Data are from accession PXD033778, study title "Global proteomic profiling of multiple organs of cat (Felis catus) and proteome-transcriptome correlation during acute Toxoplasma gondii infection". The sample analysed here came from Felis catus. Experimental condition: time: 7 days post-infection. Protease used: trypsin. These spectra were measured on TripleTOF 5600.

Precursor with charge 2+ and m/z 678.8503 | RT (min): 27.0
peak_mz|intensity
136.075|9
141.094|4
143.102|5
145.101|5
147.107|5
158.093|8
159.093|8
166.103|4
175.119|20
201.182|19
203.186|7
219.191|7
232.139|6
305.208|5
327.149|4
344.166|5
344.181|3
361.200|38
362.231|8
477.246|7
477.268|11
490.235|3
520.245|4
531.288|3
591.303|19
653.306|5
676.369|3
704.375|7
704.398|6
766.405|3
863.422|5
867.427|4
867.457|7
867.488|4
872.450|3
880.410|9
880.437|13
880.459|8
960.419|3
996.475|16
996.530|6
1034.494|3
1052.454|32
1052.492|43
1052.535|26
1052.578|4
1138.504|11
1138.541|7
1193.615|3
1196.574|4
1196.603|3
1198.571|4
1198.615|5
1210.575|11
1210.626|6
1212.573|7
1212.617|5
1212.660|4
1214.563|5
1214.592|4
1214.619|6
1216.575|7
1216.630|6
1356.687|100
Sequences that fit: {"[iTRAQ8plex]-GDNIYEWR": "99%"}
Chemical formula: C54[13C]7H89N16[15N]O18
Monoisotopic mass: 1355.6777 Da
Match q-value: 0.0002
Precursor neutral mass: 1355.686 Da
Order taken from the database: none
Interpreted peaks:
136.075  imm(Y)
158.093  y1-NH3
159.093  imm(W)
175.119  y1
344.166  y2-NH3
361.200  y2
362.231  b1
477.268  b2
490.235  y3
520.245  NIYE internal
591.303  b3
653.306  y4
704.398  b4
863.422  y6-NH3
867.457  b5
880.437  y6
996.475  b6
1356.687  precursor